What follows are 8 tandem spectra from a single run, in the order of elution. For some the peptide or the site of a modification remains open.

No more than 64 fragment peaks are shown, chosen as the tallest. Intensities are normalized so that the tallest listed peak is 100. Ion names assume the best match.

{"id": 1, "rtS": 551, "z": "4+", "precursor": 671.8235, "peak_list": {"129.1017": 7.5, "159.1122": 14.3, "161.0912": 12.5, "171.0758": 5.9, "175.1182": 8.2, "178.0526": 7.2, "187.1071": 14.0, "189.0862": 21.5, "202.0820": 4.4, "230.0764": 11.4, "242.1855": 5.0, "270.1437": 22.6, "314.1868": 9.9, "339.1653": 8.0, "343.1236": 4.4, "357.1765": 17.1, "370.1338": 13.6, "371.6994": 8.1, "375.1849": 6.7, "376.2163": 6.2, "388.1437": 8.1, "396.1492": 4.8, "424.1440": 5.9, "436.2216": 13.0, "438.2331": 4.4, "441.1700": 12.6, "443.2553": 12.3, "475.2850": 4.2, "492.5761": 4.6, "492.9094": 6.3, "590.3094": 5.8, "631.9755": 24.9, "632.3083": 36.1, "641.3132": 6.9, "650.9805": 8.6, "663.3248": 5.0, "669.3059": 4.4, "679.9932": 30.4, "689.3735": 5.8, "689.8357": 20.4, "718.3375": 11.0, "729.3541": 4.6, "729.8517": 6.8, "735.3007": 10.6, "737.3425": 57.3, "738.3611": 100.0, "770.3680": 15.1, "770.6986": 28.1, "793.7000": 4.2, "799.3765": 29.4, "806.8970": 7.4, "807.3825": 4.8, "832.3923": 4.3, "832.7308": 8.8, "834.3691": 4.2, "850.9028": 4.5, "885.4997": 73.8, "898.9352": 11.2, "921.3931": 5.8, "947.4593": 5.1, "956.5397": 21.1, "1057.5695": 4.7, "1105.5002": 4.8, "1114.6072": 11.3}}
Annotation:
m/z 159.11: internal-SV-CO
m/z 161.09: a2
m/z 171.08: b2-H2O
m/z 175.12: y1
m/z 187.11: internal-SV
m/z 189.09: b2
m/z 270.14: b3-H2O
m/z 314.19: y5²⁺
m/z 339.17: internal-SGPP
m/z 357.18: b4-H2O
m/z 371.70: y6²⁺
m/z 375.18: b4
m/z 436.22: y7²⁺
m/z 492.58: y13³⁺
m/z 492.91: y13³⁺ iso1
m/z 631.98: y17³⁺
m/z 632.31: y11-H2O²⁺
m/z 641.31: y11²⁺
m/z 650.98: y18³⁺
m/z 679.99: y19³⁺
m/z 689.84: y12²⁺
m/z 718.34: y20³⁺
m/z 729.35: y13-H2O²⁺
m/z 729.85: y13-NH3²⁺
m/z 737.34: y21³⁺
m/z 738.36: y13²⁺
m/z 770.37: y22³⁺
m/z 770.70: y22³⁺ iso1
m/z 799.38: y23³⁺
m/z 806.90: y14²⁺
m/z 832.39: y24³⁺
m/z 832.73: y24³⁺ iso1
m/z 898.94: y16²⁺
m/z 947.46: y17²⁺
m/z 1105.50: y21²⁺
Putative peptide: TSVSVGDSGPPSHPPPTPDEDRAPQR as its M+1 isotope
Est. probability: 99%
Modifications: none | Chemical formula: C112H175N35O42 | Stretches of unproven order: T1-S2, P11-S12, P16-D19, R22-Q25

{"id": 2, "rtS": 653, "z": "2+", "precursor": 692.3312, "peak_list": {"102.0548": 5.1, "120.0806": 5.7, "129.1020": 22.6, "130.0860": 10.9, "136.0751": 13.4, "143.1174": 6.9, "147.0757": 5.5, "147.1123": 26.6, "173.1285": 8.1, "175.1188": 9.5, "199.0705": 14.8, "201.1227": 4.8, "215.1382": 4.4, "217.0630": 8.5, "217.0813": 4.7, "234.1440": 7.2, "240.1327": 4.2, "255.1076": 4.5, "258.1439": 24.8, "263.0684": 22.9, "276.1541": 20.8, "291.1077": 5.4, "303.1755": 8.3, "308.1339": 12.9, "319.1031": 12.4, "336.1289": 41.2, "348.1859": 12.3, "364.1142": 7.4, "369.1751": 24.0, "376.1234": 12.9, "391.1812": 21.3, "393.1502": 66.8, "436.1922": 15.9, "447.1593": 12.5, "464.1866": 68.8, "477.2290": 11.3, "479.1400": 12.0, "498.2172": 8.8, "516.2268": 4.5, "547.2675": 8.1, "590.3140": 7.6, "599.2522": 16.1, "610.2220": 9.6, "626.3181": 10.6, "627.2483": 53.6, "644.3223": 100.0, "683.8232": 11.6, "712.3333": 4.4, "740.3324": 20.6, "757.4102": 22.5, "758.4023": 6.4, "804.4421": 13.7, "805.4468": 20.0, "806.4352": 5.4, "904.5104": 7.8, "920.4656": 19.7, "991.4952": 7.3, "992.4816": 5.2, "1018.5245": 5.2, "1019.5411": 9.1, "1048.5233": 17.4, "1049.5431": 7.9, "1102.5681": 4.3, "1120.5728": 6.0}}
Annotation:
m/z 102.05: immonium E
m/z 129.10: y1-H2O
m/z 130.09: y1-NH3
m/z 147.11: y1
m/z 199.07: b2-CH4SO
m/z 234.14: y2
m/z 263.07: b2
m/z 348.19: y3
m/z 364.11: b3
m/z 477.23: y4
m/z 479.14: b4
m/z 590.31: y5
m/z 804.44: y7
m/z 805.45: y7 iso1
m/z 1018.52: y9
m/z 1102.57: y10-NH3
Putative peptide: M(+15.99)DTDVLTIENSK as its M+2 isotope
Est. probability: 99%
Modifications: oxidation on M1 | Chemical formula: C56H96N14O24S | Stretches of unproven order: M1-D2, L6-T7

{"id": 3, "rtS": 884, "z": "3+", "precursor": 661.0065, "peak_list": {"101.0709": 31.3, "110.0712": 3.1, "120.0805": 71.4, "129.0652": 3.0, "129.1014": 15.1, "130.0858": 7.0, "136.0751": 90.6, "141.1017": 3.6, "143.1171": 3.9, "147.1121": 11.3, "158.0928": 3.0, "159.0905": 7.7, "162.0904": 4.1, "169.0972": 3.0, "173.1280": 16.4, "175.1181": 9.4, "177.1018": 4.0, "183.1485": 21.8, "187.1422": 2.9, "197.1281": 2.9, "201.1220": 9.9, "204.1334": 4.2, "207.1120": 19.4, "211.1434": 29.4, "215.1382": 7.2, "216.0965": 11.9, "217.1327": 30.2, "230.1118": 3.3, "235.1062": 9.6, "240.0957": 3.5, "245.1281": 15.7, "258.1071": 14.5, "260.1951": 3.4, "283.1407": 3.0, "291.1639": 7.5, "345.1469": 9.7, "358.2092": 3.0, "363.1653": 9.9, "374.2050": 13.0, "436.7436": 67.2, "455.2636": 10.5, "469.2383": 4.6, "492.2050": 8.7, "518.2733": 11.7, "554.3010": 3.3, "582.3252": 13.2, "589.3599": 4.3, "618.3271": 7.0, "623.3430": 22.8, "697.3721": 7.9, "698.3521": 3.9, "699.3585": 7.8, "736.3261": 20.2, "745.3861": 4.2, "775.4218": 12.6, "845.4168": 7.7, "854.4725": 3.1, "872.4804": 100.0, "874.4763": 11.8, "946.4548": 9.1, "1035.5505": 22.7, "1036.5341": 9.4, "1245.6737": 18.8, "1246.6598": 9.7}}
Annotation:
m/z 101.07: immonium Q
m/z 120.08: immonium F
m/z 129.10: y1-H2O
m/z 130.09: y1-NH3
m/z 136.08: immonium Y
m/z 147.11: y1
m/z 173.13: internal-IS-CO
m/z 183.15: internal-PL-CO
m/z 201.12: internal-IS
m/z 204.13: y2
m/z 207.11: a2
m/z 211.14: internal-PL
m/z 216.10: internal-SQ
m/z 217.13: internal-PF-CO
m/z 230.11: internal-QE-CO
m/z 235.11: b2
m/z 240.10: internal-QE-H2O
m/z 245.13: internal-PF
m/z 258.11: internal-QE
m/z 291.16: y3
m/z 358.21: internal-FPL
m/z 363.17: b3
m/z 374.21: internal-PLY
m/z 436.74: y8²⁺
m/z 455.26: internal-PFPL
m/z 469.24: internal-PGEK(+57.02)
m/z 492.21: b4
m/z 518.27: y9²⁺
m/z 582.33: internal-PGEK(+57.02)I
m/z 589.36: y5
m/z 618.33: internal-PFPLY
m/z 623.34: y11²⁺
m/z 736.33: b6
m/z 775.42: y7
m/z 854.47: y8-H2O
m/z 872.48: y8
m/z 946.45: b8
m/z 1035.55: y9
m/z 1245.67: y11
Putative peptide: FSQEPFPLYPGEK(+57.02)ISGK
Est. probability: 65%
Also possible: FSQEPFPLYPGE(+57.02)KISGK, probability 10%
The site of the modification is ambiguous.

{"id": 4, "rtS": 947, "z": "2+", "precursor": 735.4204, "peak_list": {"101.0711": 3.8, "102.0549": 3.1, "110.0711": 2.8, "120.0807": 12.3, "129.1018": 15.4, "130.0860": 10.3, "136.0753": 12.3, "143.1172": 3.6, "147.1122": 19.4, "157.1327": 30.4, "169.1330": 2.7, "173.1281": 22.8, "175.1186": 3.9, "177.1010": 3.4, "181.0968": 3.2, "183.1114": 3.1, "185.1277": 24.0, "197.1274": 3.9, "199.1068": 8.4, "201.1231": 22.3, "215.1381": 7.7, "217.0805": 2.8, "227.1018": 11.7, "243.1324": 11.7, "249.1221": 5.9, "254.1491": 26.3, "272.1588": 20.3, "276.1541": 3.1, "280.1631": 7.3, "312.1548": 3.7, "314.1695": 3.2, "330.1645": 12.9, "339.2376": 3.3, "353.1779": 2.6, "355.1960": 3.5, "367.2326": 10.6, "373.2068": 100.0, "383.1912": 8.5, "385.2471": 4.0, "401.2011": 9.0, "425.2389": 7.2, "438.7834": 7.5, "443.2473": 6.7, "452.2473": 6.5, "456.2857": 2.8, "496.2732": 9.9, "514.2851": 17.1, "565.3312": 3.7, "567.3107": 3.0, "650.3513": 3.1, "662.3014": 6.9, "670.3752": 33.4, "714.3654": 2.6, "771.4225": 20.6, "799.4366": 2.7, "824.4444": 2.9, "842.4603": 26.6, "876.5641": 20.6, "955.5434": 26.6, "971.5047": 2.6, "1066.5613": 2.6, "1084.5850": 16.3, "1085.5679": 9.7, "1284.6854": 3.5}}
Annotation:
m/z 102.05: immonium E
m/z 129.10: y1-H2O
m/z 130.09: y1-NH3
m/z 147.11: y1
m/z 157.13: a2
m/z 169.13: internal-VP-CO
m/z 173.13: internal-LS-CO
m/z 181.10: internal-TP-H2O
m/z 183.11: internal-LS-H2O
m/z 185.13: b2
m/z 197.13: internal-VP
m/z 199.11: internal-TP
m/z 201.12: internal-LS
m/z 215.14: internal-LE-CO
m/z 227.10: internal-PE
m/z 243.13: internal-LE
m/z 254.15: b3-H2O
m/z 272.16: b3
m/z 276.15: y2
m/z 312.15: internal-SLE-H2O
m/z 314.17: internal-ELA
m/z 330.16: internal-SLE
m/z 355.20: y3-H2O
m/z 367.23: b4-H2O
m/z 373.21: y3
m/z 385.25: b4
m/z 443.25: internal-LSLE
m/z 496.27: b5-H2O
m/z 514.29: b5
m/z 670.38: y6
m/z 771.42: y7
m/z 824.44: y8-H2O
m/z 842.46: y8
m/z 955.54: y9
m/z 1084.59: y10
Putative peptide: ALSLELATPTVPEK as its M+1 isotope
Est. probability: 99%
Modifications: none | Chemical formula: C66H113N15O22 | Stretches of unproven order: A1-L2, P9-V11

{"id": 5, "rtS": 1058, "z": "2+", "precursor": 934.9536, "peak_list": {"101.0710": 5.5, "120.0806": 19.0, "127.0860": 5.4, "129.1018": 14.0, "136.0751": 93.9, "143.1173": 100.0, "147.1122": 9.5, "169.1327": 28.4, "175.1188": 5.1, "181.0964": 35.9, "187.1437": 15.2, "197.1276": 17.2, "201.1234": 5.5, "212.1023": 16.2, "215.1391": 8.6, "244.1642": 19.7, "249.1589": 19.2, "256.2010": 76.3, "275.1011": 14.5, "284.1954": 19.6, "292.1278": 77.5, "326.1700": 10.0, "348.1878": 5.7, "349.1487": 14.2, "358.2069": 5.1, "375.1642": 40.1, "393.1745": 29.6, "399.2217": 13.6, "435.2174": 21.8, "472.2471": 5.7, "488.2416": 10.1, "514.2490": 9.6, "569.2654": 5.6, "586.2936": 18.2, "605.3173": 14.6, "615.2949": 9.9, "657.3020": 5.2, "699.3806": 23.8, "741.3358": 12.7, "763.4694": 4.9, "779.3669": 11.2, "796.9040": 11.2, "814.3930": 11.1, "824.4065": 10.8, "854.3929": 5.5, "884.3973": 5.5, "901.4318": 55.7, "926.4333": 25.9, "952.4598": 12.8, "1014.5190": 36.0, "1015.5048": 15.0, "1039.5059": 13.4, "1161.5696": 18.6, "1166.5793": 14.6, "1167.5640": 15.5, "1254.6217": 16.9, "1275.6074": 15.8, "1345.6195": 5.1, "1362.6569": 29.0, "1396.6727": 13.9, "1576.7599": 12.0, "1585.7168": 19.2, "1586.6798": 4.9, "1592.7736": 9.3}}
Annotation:
m/z 101.07: immonium Q
m/z 120.08: immonium F
m/z 129.10: y1-H2O
m/z 136.08: immonium Y
m/z 147.11: y1
m/z 187.14: internal-TL-CO
m/z 197.13: internal-TL-H2O
m/z 201.12: internal-LS
m/z 212.10: internal-NP
m/z 215.14: internal-TL
m/z 244.16: y2
m/z 275.10: b2-NH3
m/z 292.13: b2
m/z 348.19: internal-FIS
m/z 349.15: internal-SNF
m/z 358.21: y3
m/z 375.16: b3-H2O
m/z 393.17: b3
m/z 472.25: y4
m/z 488.24: b4-H2O
m/z 569.27: y5-NH3
m/z 586.29: y5
m/z 699.38: y6
m/z 814.39: y7
m/z 854.39: b7
m/z 884.40: y8-NH3
m/z 901.43: y8
m/z 1014.52: y9
m/z 1161.57: y10
m/z 1275.61: y11
m/z 1345.62: y12-NH3
m/z 1362.66: y12
m/z 1396.67: b12
m/z 1576.76: y14
Putative peptide: YQTLSNFISDINNNPK as its M+1 isotope
Est. probability: 85%
Modifications: none | Chemical formula: C82H126N22O28 | Stretches of unproven order: Y1-Q2

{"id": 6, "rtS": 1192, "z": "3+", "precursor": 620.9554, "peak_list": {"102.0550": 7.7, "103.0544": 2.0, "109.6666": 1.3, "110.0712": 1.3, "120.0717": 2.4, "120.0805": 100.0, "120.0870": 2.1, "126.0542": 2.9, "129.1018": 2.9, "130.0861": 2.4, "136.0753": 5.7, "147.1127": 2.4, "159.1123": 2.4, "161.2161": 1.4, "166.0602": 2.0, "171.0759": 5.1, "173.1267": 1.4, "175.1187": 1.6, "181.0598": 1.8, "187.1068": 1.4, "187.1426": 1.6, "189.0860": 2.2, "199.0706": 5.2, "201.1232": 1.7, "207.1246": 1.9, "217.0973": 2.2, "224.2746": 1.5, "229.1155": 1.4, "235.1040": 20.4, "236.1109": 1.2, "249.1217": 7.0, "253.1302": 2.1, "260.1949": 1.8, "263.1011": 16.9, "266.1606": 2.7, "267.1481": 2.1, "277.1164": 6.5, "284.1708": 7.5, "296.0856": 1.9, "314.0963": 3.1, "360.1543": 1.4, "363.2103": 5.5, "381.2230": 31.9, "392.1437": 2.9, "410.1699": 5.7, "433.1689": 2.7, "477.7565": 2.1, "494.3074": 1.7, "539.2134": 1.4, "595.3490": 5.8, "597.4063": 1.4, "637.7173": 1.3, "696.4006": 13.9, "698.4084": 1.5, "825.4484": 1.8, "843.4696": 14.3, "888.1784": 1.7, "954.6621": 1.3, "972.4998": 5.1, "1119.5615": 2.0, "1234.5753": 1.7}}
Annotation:
m/z 102.06: a1
m/z 110.07: immonium H
m/z 120.08: immonium F
m/z 129.10: y1-H2O
m/z 130.09: y1-NH3
m/z 147.11: y1
m/z 189.09: a2
m/z 199.07: b2-H2O
m/z 249.12: internal-FT
m/z 263.10: internal-DF
m/z 266.16: y2-H2O
m/z 267.15: y2-NH3
m/z 277.12: internal-FE
m/z 284.17: y2
m/z 314.10: b3-H2O
m/z 363.21: y3-H2O
m/z 381.22: y3
m/z 392.14: internal-DFE
m/z 410.17: internal-DFF
m/z 477.76: y8-H2O²⁺
m/z 494.31: y4
m/z 539.21: internal-FDFE
m/z 595.35: y5
m/z 696.40: y6
m/z 843.47: y7
Putative peptide: ESDFFDFEFTTLPHK as its M+1 isotope
Est. probability: 99%
Modifications: none | Chemical formula: C88H118N18O27 | Stretches of unproven order: E1-E8

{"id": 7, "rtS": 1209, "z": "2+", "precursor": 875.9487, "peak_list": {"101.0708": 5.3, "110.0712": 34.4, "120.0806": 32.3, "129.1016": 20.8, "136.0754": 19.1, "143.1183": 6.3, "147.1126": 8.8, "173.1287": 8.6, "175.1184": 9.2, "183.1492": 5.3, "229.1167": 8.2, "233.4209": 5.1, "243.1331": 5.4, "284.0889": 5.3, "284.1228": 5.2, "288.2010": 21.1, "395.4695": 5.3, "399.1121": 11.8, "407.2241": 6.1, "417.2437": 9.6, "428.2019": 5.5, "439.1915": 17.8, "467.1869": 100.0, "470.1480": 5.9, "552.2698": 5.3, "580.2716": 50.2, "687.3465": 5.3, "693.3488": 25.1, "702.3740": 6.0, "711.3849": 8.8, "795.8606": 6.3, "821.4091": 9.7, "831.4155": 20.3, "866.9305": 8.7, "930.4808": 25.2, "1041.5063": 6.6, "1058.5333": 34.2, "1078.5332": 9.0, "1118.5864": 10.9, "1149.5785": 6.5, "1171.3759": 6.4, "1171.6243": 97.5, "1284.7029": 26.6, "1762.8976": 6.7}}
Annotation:
m/z 101.07: immonium Q
m/z 110.07: immonium H
m/z 175.12: y1
m/z 229.12: internal-VE
m/z 243.13: internal-EL
m/z 288.20: y2
m/z 417.24: y3
m/z 439.19: a4
m/z 467.19: b4
m/z 552.27: a5
m/z 580.27: b5
m/z 693.35: b6
m/z 702.37: y6
m/z 711.38: y12²⁺
m/z 821.41: b7
m/z 831.42: y7
m/z 866.93: p-H2O²⁺
m/z 930.48: y8
m/z 1041.51: y9-NH3
m/z 1058.53: y9
m/z 1171.62: y10
m/z 1284.70: y11
Putative peptide: (+27.99)-SVDHILQVEGLDELR
Est. probability: 80%
Also possible: S(+27.99)VDHILQVEGLDELR, probability 10%
The site of the modification is ambiguous.

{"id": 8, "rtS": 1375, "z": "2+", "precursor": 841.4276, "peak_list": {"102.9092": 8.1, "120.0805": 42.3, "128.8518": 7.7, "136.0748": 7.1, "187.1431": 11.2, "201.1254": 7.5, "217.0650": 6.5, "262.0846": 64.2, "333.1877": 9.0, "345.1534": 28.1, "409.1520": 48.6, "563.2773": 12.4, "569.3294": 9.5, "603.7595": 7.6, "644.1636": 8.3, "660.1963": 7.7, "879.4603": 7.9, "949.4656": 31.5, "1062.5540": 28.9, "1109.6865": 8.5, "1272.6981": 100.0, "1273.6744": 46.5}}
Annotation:
m/z 120.08: immonium F
m/z 262.08: b2
m/z 333.19: y3
m/z 345.15: b3-CH4SO
m/z 409.15: b3
m/z 563.28: y5
m/z 949.47: y8
m/z 1062.55: y9
m/z 1272.70: y11
Putative peptide: M(+15.99)NFPLLC(+57.02)LLTETGR as its M+1 isotope
Est. probability: 90%
Modifications: oxidation on M1 and carbamidomethylation on C7 | Chemical formula: C73H121N19O22S2 | Stretches of unproven order: M1-N2, P4-L5, C7-L9, T10-E11, T12-R14

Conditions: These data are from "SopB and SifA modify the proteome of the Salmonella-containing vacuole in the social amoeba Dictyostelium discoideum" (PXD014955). The study's record names Dictyostelium discoideum and Salmonella enterica subsp. enterica serovar Typhimurium str. 14028S. Vacuole-enriched fractions run on NuPAGE 4-12% gel, each lane cut into 10 slices, reduced, alkylated, in-gel trypsin digestion, C18 desalting; nano-LC (EASY-nLC 1000, 15 cm C18, 30 min gradient) on Q Exactive Plus, DDA top-10 HCD. Sample conditions: fraction: gel slice 3. Digestion: trypsin. Fragmentation mode: HCD.